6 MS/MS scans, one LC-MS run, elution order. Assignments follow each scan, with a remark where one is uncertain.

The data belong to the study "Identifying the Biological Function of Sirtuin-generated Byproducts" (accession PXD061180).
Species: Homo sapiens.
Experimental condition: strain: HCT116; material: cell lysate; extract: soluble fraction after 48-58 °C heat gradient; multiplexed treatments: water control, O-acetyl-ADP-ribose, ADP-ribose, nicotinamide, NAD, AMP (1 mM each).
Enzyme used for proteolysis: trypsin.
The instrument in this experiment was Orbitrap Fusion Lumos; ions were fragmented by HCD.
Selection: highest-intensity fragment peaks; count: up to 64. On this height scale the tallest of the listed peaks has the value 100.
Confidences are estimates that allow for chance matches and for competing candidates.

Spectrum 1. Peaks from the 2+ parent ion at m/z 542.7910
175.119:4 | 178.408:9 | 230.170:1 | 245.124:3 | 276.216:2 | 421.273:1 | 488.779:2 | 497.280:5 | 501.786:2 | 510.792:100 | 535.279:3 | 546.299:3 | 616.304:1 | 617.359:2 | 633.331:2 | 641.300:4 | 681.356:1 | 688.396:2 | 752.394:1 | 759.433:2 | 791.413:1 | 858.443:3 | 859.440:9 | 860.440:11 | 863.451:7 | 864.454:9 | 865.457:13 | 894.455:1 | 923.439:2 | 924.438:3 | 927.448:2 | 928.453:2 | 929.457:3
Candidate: [TMTpro]-M[Oxidation]SAAAASR (0.90)
Explained peaks:
175.119:4 "y1" | 178.408:9 "unknown" | 230.170:1 "unknown" | 245.124:3 "y2-17" | 276.216:2 "unknown" | 421.273:1 "unknown" | 488.779:2 "unknown" | 497.280:5 "unknown" | 501.786:2 "unknown" | 510.792:100 "p-64^2" | 535.279:3 "unknown" | 546.299:3 "y6" | 616.304:1 "y7-17" | 617.359:2 "b4-64" | 633.331:2 "y7" | 641.300:4 "unknown" | 681.356:1 "b4" | 688.396:2 "b5-64" | 752.394:1 "b5" | 759.433:2 "b6-64" | 791.413:1 "unknown" | 858.443:3 "unknown" | 859.440:9 "unknown" | 860.440:11 "unknown" | 863.451:7 "unknown" | 864.454:9 "unknown" | 865.457:13 "unknown" | 894.455:1 "unknown" | 923.439:2 "unknown" | 924.438:3 "unknown" | 927.448:2 "unknown" | 928.453:2 "unknown" | 929.457:3 "unknown"

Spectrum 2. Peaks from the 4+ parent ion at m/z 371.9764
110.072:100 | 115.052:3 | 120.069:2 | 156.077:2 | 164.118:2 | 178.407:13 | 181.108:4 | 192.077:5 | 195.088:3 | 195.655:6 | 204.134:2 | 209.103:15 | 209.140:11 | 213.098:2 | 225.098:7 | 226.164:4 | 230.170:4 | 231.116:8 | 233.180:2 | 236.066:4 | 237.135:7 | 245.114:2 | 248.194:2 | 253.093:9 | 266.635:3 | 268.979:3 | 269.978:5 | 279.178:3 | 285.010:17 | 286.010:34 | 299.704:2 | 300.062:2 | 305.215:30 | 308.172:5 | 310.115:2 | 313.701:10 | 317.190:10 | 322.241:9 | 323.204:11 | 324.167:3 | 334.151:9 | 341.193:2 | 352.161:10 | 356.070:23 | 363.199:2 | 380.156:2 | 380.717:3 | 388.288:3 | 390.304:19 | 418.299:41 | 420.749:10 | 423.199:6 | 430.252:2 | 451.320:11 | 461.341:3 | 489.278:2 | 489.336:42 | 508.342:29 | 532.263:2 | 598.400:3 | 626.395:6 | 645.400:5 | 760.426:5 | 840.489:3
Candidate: [TMTpro]-IAHVDHGK[TMTpro] (0.95) or [TMTpro]-LAHVDHGK[TMTpro] (0.05)
Explained peaks, taking the likeliest candidate:
110.072:100 "Imm-H" | 115.052:3 "unknown" | 120.069:2 "unknown" | 156.077:2 "unknown" | 164.118:2 "unknown" | 178.407:13 "unknown" | 181.108:4 "internal-AH-28" | 192.077:5 "unknown" | 195.088:3 "internal-HG" | 195.655:6 "unknown" | 204.134:2 "unknown" | 209.103:15 "internal-AH" | 209.140:11 "internal-HV-28" | 213.098:2 "unknown" | 225.098:7 "internal-DH-28" | 226.164:4 "y1^2" | 230.170:4 "unknown" | 231.116:8 "unknown" | 233.180:2 "unknown" | 236.066:4 "unknown" | 237.135:7 "internal-HV" | 245.114:2 "unknown" | 248.194:2 "unknown" | 253.093:9 "internal-DH" | 266.635:3 "unknown" | 268.979:3 "unknown" | 269.978:5 "unknown" | 279.178:3 "unknown" | 285.010:17 "unknown" | 286.010:34 "unknown" | 299.704:2 "unknown" | 300.062:2 "unknown" | 305.215:30 "whole tag" | 308.172:5 "internal-AHV" | 310.115:2 "internal-DHG" | 313.701:10 "b3^2" | 317.190:10 "unknown" | 322.241:9 "unknown" | 323.204:11 "y3^2" | 324.167:3 "unknown" | 334.151:9 "unknown" | 341.193:2 "unknown" | 352.161:10 "internal-HVD" | 356.070:23 "unknown" | 363.199:2 "unknown" | 380.156:2 "unknown" | 380.717:3 "y4^2" | 388.288:3 "unknown" | 390.304:19 "a1" | 418.299:41 "b1" | 420.749:10 "b5^2" | 423.199:6 "internal-AHVD" | 430.252:2 "y5^2" | 451.320:11 "y1" | 461.341:3 "a2" | 489.278:2 "b6^2" | 489.336:42 "b2" | 508.342:29 "y2" | 532.263:2 "unknown" | 598.400:3 "a3" | 626.395:6 "b3" | 645.400:5 "y3" | 760.426:5 "y4" | 840.489:3 "b5"

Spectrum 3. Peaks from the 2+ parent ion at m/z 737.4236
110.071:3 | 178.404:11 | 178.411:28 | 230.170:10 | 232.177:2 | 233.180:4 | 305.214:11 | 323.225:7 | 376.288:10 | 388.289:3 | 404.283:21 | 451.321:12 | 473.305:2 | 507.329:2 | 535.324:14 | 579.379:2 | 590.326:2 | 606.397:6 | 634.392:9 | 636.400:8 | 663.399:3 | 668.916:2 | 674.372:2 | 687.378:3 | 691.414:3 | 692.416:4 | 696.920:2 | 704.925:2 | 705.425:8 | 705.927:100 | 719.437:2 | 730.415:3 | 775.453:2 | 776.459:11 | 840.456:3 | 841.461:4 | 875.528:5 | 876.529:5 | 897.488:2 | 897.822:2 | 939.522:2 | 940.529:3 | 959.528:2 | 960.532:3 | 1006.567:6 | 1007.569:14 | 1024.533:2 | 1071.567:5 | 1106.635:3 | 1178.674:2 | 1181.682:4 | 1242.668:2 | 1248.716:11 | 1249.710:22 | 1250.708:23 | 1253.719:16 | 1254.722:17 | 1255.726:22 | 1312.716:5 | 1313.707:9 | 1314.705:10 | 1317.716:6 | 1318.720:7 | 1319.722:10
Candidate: [TMTpro]-VMVGM[Oxidation]GQK[TMTpro] (0.99)
Explained peaks:
110.071:3 "unknown" | 178.404:11 "unknown" | 178.411:28 "unknown" | 230.170:10 "unknown" | 232.177:2 "unknown" | 233.180:4 "unknown" | 305.214:11 "whole tag" | 323.225:7 "unknown" | 376.288:10 "a1" | 388.289:3 "unknown" | 404.283:21 "b1" | 451.321:12 "y1" | 473.305:2 "unknown" | 507.329:2 "a2" | 535.324:14 "b2" | 579.379:2 "y2" | 590.326:2 "unknown" | 606.397:6 "a3" | 634.392:9 "b3" | 636.400:8 "y3" | 663.399:3 "unknown" | 668.916:2 "unknown" | 674.372:2 "unknown" | 687.378:3 "unknown" | 691.414:3 "b4" | 692.416:4 "unknown" | 696.920:2 "unknown" | 704.925:2 "unknown" | 705.425:8 "p-64^2" | 705.927:100 "unknown" | 719.437:2 "y4-64" | 730.415:3 "unknown" | 775.453:2 "unknown" | 776.459:11 "y5-64" | 840.456:3 "y5" | 841.461:4 "unknown" | 875.528:5 "y6-64" | 876.529:5 "y6-64 13C" | 897.488:2 "unknown" | 897.822:2 "unknown" | 939.522:2 "y6" | 940.529:3 "unknown" | 959.528:2 "b7-64" | 960.532:3 "unknown" | 1006.567:6 "y7-64" | 1007.569:14 "unknown" | 1024.533:2 "unknown" | 1071.567:5 "unknown" | 1106.635:3 "unknown" | 1178.674:2 "unknown" | 1181.682:4 "unknown" | 1242.668:2 "unknown" | 1248.716:11 "unknown" | 1249.710:22 "unknown" | 1250.708:23 "unknown" | 1253.719:16 "unknown" | 1254.722:17 "unknown" | 1255.726:22 "unknown" | 1312.716:5 "unknown" | 1313.707:9 "unknown" | 1314.705:10 "unknown" | 1317.716:6 "unknown" | 1318.720:7 "unknown" | 1319.722:10 "unknown"

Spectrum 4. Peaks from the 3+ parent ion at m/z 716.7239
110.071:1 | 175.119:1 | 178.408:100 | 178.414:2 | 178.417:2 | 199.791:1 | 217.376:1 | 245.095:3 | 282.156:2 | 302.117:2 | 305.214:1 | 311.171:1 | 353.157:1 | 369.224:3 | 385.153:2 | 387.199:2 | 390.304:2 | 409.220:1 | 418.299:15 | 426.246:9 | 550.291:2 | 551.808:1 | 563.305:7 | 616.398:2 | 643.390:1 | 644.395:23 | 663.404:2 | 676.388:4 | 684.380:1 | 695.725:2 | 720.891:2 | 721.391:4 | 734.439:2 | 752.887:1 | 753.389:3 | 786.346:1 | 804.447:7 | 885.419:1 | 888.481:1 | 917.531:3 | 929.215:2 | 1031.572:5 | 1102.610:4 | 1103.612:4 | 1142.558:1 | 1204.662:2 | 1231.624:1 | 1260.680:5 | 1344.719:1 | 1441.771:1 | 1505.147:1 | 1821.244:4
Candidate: [TMTpro]-LPEPM[Oxidation]GTANIQLHGPPR (0.95)
Source protein: Basigin (BSG, P35613)
Species: Homo sapiens
Explained peaks:
110.071:1 "Imm-H" | 175.119:1 "y1" | 178.408:100 "unknown" | 178.414:2 "unknown" | 178.417:2 "unknown" | 199.791:1 "unknown" | 217.376:1 "unknown" | 245.095:3 "unknown" | 282.156:2 "y5^2" | 302.117:2 "internal-PM[Oxidation]G" | 305.214:1 "whole tag" | 311.171:1 "unknown" | 353.157:1 "unknown" | 369.224:3 "y3" | 385.153:2 "unknown" | 387.199:2 "unknown" | 390.304:2 "a1" | 409.220:1 "y4-17" | 418.299:15 "b1" | 426.246:9 "y4" | 550.291:2 "unknown" | 551.808:1 "y10^2" | 563.305:7 "y5" | 616.398:2 "a3" | 643.390:1 "unknown" | 644.395:23 "b3" | 663.404:2 "unknown" | 676.388:4 "y6" | 684.380:1 "unknown" | 695.725:2 "unknown" | 720.891:2 "y14-64^2" | 721.391:4 "unknown" | 734.439:2 "unknown" | 752.887:1 "y14^2" | 753.389:3 "unknown" | 786.346:1 "unknown" | 804.447:7 "y7" | 885.419:1 "unknown" | 888.481:1 "b5" | 917.531:3 "y8" | 929.215:2 "unknown" | 1031.572:5 "y9" | 1102.610:4 "y10" | 1103.612:4 "y10 13C" | 1142.558:1 "unknown" | 1204.662:2 "unknown" | 1231.624:1 "b9" | 1260.680:5 "y12" | 1344.719:1 "b10" | 1441.771:1 "unknown" | 1505.147:1 "unknown" | 1821.244:4 "unknown"

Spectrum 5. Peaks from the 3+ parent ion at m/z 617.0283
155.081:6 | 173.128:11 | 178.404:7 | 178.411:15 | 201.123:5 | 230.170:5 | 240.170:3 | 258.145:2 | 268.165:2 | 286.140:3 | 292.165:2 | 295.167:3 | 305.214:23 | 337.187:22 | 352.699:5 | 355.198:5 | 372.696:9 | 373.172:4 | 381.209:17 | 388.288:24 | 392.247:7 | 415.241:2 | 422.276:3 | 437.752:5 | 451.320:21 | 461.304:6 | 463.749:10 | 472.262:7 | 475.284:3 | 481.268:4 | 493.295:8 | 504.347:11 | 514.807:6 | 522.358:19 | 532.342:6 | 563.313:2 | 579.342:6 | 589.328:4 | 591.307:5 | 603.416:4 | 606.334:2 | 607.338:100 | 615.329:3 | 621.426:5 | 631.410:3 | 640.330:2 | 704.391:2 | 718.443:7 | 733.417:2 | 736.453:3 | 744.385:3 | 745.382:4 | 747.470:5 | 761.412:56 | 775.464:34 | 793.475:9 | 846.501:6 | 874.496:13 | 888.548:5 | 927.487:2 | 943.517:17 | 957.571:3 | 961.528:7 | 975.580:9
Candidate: unidentified

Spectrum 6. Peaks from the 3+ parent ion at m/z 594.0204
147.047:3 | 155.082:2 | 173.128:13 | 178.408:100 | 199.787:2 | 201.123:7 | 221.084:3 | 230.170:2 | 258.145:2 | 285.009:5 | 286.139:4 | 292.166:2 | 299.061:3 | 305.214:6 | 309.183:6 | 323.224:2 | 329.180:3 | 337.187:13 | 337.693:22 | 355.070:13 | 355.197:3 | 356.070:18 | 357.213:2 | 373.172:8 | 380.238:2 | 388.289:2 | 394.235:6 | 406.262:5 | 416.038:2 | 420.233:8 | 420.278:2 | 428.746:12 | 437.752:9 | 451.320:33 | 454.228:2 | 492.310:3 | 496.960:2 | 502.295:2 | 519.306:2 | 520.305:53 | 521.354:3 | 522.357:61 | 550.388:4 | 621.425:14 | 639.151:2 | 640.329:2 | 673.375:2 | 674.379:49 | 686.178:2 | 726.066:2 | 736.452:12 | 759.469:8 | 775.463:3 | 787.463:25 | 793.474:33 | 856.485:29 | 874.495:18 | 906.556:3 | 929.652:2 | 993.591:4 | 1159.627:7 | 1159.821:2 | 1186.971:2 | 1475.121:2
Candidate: [TMTpro]-TNPGISIGDVAK[TMTpro] (0.99)
Source protein: High mobility group protein B3 (HMGB3, O15347)
Species: Homo sapiens
Explained peaks:
147.047:3 "unknown" | 155.082:2 "internal-PG" | 173.128:13 "internal-IS-28" | 178.408:100 "unknown" | 199.787:2 "unknown" | 201.123:7 "internal-IS" | 221.084:3 "unknown" | 230.170:2 "unknown" | 258.145:2 "internal-GIS" | 285.009:5 "unknown" | 286.139:4 "internal-IGD" | 292.166:2 "unknown" | 299.061:3 "unknown" | 305.214:6 "whole tag" | 309.183:6 "unknown" | 323.224:2 "unknown" | 329.180:3 "unknown" | 337.187:13 "unknown" | 337.693:22 "unknown" | 355.070:13 "unknown" | 355.197:3 "internal-PGIS" | 356.070:18 "unknown" | 357.213:2 "unknown" | 373.172:8 "internal-SIGD" | 380.238:2 "unknown" | 388.289:2 "unknown" | 394.235:6 "unknown" | 406.262:5 "b1" | 416.038:2 "unknown" | 420.233:8 "unknown" | 420.278:2 "unknown" | 428.746:12 "unknown" | 437.752:9 "unknown" | 451.320:33 "y1" | 454.228:2 "unknown" | 492.310:3 "a2" | 496.960:2 "unknown" | 502.295:2 "b2-18" | 519.306:2 "unknown" | 520.305:53 "b2" | 521.354:3 "unknown" | 522.357:61 "y2" | 550.388:4 "unknown" | 621.425:14 "y3" | 639.151:2 "unknown" | 640.329:2 "unknown" | 673.375:2 "unknown" | 674.379:49 "b4" | 686.178:2 "unknown" | 726.066:2 "unknown" | 736.452:12 "y4" | 759.469:8 "a5" | 775.463:3 "y5-18" | 787.463:25 "b5" | 793.474:33 "y5" | 856.485:29 "b6-18" | 874.495:18 "b6" | 906.556:3 "y6" | 929.652:2 "unknown" | 993.591:4 "y7" | 1159.627:7 "b9" | 1159.821:2 "unknown" | 1186.971:2 "unknown" | 1475.121:2 "unknown"